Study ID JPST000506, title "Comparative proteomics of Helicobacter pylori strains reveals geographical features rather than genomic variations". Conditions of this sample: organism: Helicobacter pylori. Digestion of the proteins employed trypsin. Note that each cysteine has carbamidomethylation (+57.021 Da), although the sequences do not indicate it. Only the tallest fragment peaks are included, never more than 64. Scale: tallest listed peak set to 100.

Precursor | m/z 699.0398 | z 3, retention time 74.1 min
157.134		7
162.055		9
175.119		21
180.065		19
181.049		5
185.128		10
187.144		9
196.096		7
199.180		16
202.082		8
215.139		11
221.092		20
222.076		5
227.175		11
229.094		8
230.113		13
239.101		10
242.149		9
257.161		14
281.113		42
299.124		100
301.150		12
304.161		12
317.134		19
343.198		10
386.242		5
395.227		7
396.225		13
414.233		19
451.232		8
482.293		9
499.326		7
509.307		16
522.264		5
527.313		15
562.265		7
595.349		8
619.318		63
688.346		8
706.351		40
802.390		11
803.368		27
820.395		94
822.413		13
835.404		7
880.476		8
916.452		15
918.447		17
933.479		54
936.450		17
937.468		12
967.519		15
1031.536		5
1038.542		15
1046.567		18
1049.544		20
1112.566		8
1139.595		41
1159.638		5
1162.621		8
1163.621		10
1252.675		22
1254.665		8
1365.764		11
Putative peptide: NNKPFSFTLLLNSPAFER - 99%
Monoisotopic mass: 2094.0898 Da
Intensity explained: 50%
Backbone bonds with an ion: 14 of 17
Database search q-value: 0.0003
Precursor neutral mass: 2094.098 Da
Residues the ladder does not order: K3-F5
Fragment assignments:
157.134		7 (?)
162.055		9 (?)
175.119		21 (y1+)
180.065		19 (?)
181.049		5 (?)
185.128		10 (?)
187.144		9 (internal TL-CO)
196.096		7 (?)
199.180		16 (internal LL-CO)
202.082		8 (internal NS)
215.139		11 (internal TL)
221.092		20 (?)
222.076		5 (?)
227.175		11 (internal LL)
229.094		8 (b2+)
230.113		13 (?)
239.101		10 (?)
242.149		9 (?)
257.161		14 (?)
281.113		42 (?)
299.124		100 (?)
301.150		12 (b5++)
304.161		12 (y2+)
317.134		19 (?)
343.198		10 (?)
386.242		5 (?)
395.227		7 (?)
396.225		13 (?)
414.233		19 (?)
451.232		8 (y3+)
482.293		9 (?)
499.326		7 (?)
509.307		16 (?)
522.264		5 (y4+)
527.313		15 (?)
562.265		7 (?)
595.349		8 (?)
619.318		63 (y5+)
688.346		8 (b6+)
706.351		40 (y6+)
802.390		11 (y7-H2O+)
803.368		27 (y7-NH3+)
820.395		94 (y7+)
822.413		13 (?)
835.404		7 (b7+)
880.476		8 (?)
916.452		15 (y8-NH3+)
918.447		17 (b8-H2O+)
933.479		54 (y8+)
936.450		17 (b8+)
937.468		12 (b8+ isotope)
967.519		15 (?)
1031.536		5 (b9-H2O+)
1038.542		15 (?)
1046.567		18 (y9+)
1049.544		20 (b9+)
1112.566		8 (?)
1139.595		41 (?)
1159.638		5 (y10+)
1162.621		8 (b10+)
1163.621		10 (b10+ isotope)
1252.675		22 (?)
1254.665		8 (?)
1365.764		11 (?)